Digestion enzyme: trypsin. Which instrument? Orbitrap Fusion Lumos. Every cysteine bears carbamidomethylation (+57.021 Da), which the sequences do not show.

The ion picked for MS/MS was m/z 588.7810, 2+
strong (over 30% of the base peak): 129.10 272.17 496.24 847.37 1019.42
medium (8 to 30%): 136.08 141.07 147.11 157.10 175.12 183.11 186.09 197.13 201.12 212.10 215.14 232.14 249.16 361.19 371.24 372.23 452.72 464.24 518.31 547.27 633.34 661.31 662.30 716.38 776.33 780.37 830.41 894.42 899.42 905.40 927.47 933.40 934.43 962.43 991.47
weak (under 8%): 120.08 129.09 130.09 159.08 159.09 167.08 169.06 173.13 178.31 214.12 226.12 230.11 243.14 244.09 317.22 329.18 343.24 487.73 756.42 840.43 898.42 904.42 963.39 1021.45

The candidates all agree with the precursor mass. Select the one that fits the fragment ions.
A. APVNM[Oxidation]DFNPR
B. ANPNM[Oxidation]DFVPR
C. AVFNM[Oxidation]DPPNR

Final answer: B, ANPNM[Oxidation]DFVPR. Compare the matched b and y ions: 3 for A, 10 for B and 1 for C.

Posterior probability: 99%
Peak annotations: 120.08 F immonium; 169.06 b2-NH3; 175.12 y1; 186.09 b2; 272.17 y2; 371.24 y3; 464.24 y8-CH4SO++; 487.73 y8-NH3++; 496.24 y8++; 518.31 y4; 633.34 y5; 716.38 y6-CH4SO; 780.37 y6; 830.41 y7-CH4SO; 894.42 y7; 927.47 y8-CH4SO; 991.47 y8